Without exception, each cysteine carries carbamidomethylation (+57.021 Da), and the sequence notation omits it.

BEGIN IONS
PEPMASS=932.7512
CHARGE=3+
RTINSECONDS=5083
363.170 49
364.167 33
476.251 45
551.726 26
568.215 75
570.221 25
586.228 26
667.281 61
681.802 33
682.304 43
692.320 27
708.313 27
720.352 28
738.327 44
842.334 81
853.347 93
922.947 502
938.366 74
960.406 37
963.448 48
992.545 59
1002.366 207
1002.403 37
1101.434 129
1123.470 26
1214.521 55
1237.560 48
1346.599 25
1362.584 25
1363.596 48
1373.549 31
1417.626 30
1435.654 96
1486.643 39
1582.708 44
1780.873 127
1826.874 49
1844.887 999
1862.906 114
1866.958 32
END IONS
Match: AQYITDGDVCIQAFLVCCTEM[+15.9949]ASK
Reliability: 90%
Modified residues: oxidation on M21
Molecular formula: C117H186N30O41S4
Calculated mass: 2795.2275 Da
Error: +1.5 ppm
Cleavages seen: 11 of 23
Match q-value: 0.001
Precursor neutral mass: 2795.232 Da
Order taken from the database: A1-Y3, T5-D6, G7-V9, I11-A13, T19-K24
Fragment ions: b3 at 363.170; b4 at 476.251; y6 at 682.304; b6 at 692.320; y12-NH3++ at 708.313; y7 at 842.334; y8-CH4SO at 938.366; b9 at 963.448; y8 at 1002.366; y9 at 1101.434; b10 at 1123.470; y10 at 1214.521; b12-H2O at 1346.599; b13-H2O at 1417.626; b13 at 1435.654; b14 at 1582.708

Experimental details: Digest: trypsin. Instrument of acquisition: timsTOF Pro.